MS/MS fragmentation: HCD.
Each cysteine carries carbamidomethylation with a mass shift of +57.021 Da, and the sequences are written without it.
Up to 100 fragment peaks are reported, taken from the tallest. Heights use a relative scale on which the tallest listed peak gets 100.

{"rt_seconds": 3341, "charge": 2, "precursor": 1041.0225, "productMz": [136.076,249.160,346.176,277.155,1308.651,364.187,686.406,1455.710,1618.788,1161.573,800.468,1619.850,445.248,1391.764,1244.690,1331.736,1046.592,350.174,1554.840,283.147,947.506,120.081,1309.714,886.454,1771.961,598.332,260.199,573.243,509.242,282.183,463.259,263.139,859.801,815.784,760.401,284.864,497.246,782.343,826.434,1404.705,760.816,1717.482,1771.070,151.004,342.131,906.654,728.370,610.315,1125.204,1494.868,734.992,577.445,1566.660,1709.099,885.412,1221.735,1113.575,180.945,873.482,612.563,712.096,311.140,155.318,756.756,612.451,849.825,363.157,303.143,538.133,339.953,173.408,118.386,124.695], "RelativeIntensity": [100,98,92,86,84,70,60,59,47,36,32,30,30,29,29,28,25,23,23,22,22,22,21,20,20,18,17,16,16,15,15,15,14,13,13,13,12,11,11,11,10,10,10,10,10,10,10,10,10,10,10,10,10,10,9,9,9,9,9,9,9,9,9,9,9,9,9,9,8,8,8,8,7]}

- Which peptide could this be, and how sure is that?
  YLSVYFFDVM(+15.99)NPSEILK (prob. 99%)

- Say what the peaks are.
  120.081,F immonium
136.076,Y immonium
249.160,a2
260.199,y2
263.139,internal VY
277.155,b2
283.147,internal YF-CO
311.140,internal YF
346.176,b3-H2O
350.174,internal SVY
364.187,b3
445.248,b4-H2O
463.259,b4
509.242,internal FFDV
686.406,y6
728.370,y12++
1161.573,y10
1308.651,y11
1455.710,y12
1618.788,y13